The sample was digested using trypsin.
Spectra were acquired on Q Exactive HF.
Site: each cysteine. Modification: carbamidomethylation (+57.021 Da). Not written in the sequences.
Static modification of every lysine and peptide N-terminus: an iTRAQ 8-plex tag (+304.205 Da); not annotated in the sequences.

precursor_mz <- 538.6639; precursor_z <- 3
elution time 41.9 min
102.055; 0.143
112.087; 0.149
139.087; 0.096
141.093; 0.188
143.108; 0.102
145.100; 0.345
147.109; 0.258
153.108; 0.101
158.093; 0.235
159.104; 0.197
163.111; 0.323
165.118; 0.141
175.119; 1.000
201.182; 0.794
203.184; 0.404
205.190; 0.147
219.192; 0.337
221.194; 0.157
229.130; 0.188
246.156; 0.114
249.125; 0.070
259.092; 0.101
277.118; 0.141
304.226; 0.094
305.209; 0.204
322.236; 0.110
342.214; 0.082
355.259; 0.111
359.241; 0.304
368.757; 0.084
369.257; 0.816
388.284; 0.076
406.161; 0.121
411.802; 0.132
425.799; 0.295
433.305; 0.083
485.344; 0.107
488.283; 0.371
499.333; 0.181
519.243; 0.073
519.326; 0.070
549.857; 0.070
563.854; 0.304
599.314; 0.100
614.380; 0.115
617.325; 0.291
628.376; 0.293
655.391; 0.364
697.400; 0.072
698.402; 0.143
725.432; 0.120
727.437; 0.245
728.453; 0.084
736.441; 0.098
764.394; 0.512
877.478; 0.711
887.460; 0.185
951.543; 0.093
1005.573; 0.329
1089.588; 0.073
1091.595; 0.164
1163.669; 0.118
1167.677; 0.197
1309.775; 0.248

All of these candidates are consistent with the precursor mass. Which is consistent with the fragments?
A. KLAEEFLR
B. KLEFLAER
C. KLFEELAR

Answer C: KLFEELAR.

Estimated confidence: firm
Labelled peaks: {"175.119": "y(1)+", "246.156": "y(2)+", "359.241": "y(3)+", "488.283": "y(4)+", "617.325": "y(5)+", "764.394": "y(6)+", "877.478": "y(7)+", "369.257": "b(1)++", "425.799": "b(2)++", "499.333": "b(3)++", "563.854": "b(4)++", "628.376": "b(5)++", "158.093": "y(1)-NH3+", "229.130": "y(2)-NH3+", "342.214": "y(3)-NH3+", "599.314": "y(5)-H2O+", "249.125": "internal FE-CO", "259.092": "internal EE", "277.118": "internal FE", "406.161": "internal FEE", "519.243": "internal LFEE", "102.055": "immonium E", "112.087": "immonium R-NH3"}